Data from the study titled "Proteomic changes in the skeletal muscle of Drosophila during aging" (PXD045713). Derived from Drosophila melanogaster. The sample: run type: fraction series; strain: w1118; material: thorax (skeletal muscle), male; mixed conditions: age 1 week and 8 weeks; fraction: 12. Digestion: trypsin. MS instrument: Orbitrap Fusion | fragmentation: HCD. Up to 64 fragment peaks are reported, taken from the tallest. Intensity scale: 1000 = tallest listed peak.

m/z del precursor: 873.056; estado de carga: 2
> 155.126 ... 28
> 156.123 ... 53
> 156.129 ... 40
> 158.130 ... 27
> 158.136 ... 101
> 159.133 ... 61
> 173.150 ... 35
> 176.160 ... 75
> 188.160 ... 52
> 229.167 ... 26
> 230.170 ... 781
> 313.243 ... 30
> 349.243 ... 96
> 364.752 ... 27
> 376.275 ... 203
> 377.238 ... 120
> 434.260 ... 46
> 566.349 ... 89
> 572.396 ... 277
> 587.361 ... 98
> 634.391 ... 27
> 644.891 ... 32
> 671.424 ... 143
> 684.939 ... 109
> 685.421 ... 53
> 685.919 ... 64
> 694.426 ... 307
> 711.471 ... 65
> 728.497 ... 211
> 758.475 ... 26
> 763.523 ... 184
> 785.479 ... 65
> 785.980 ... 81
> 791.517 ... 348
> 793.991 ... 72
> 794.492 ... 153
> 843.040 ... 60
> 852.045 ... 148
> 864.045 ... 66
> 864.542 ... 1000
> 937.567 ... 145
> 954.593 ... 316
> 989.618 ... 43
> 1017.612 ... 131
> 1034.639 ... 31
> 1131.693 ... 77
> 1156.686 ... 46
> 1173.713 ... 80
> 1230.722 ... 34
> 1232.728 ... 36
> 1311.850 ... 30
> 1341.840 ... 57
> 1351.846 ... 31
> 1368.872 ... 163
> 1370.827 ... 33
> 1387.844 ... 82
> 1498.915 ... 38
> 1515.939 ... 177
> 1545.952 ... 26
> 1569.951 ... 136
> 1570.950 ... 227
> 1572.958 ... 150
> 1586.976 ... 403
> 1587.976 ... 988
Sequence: (+229.16)-FGK(+229.16)PERPVK(+229.16) [99%]
Modifications: a TMT 6/10/11-plex tag on the N-terminus, a TMT 6/10/11-plex tag on K3 and a TMT 6/10/11-plex tag on K9
Calculated mass: 1744.0968 Da
Explained intensity: 52%
Bonds covered: 6 of 8
Protein: Trifunctional enzyme subunit alpha, mitochondrial (Mtpalpha, Q9V397)
Protein positions: 366-374
Species: Drosophila melanogaster
Order not fixed by the main ion series: P4-E5, P7-V8
What each peak is: 864.542 is prec-NH3 2+, 230.170 is intact tag, 791.517 is b3, 954.593 is y6, 572.396 is y3, 728.497 is y4, 376.275 is y1, 763.523 is a3, 1368.872 is y8, 937.567 is y6-NH3, 1017.612 is b5, 377.238 is b1, 684.939 is y8 2+, 587.361 is b6 2+, 349.243 is a1, 1173.713 is b6, 864.045 is prec-H2O 2+, 711.471 is y4-NH3, 685.919 is b8 2+ isotope, 685.421 is b8 2+, 434.260 is b2, 1156.686 is b6-NH3, 989.618 is a5, 1311.850 is y7, 364.752 is y4 2+